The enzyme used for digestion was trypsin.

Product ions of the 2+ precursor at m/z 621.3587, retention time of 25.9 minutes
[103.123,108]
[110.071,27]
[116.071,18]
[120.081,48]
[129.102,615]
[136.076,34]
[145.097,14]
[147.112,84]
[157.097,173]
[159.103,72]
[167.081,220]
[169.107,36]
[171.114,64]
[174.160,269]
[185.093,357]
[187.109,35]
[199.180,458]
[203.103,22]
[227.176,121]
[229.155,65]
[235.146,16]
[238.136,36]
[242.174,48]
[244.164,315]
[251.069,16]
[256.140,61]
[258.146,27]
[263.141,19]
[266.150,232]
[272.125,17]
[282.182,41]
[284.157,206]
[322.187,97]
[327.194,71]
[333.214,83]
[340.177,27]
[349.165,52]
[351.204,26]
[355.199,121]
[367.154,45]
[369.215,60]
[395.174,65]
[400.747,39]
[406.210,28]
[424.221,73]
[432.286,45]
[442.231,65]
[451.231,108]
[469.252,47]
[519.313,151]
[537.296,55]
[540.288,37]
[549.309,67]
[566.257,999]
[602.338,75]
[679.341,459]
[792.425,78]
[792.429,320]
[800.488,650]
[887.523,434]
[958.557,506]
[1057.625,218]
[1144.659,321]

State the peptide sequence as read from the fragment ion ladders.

Neutral mass 1240.703 Da (precursor m/z 621.3587, 2+).

y series from the C-terminal end, starting value H2O + H+ (19.018):
y1 147.112: +128.094 = K
y3 333.214: +186.102 = maybe S + V; order not shown
y4 432.286: +99.072 = V
y5 519.313: +87.027 = S
y? 800.488: +281.175 = an unresolved gap
y? 887.523: +87.035 = S
y? 958.557: +71.034 = A
y? 1057.625: +99.068 = V
y? 1144.659: +87.034 = S
From: last y ion; to: whole peptide (MH+); difference: 97.05 = P

b ions in order from the N-terminus, measured from a proton (1.007):
b2 185.093: +184.086 = maybe P + S; order not shown
b3 284.157: +99.064 = V
b4 355.199: +71.042 = A
b5 442.231: +87.032 = S

Sequence with mass gaps: PSVAS[gap 281.175]SV[gap 186.102]K.

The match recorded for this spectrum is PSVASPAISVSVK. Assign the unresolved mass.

PAI accounts for the 281.175 gap (calc. 281.174).
SV accounts for the 186.102 gap (calc. 186.100).
Calculated mass 1240.703 Da; observed 1240.703 Da.

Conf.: 99%
Peak identities: 129.102 [y1-H2O], 147.112 [y1], 157.097 [a2], 167.081 [b2-H2O], 171.114 [internal VA], 185.093 [b2], 187.109 [internal SV], 229.155 [y2-NH3], 258.146 [internal SVA], 266.150 [b3-H2O], 282.182 [internal PAI], 284.157 [b3], 333.214 [y3], 355.199 [b4], 369.215 [internal SPAI], 400.747 [y8++], 424.221 [b5-H2O], 432.286 [y4], 442.231 [b5], 519.313 [y5], 792.425 [b9-H2O], 800.488 [y8], 887.523 [y9], 958.557 [y10], 1057.625 [y11], 1144.659 [y12]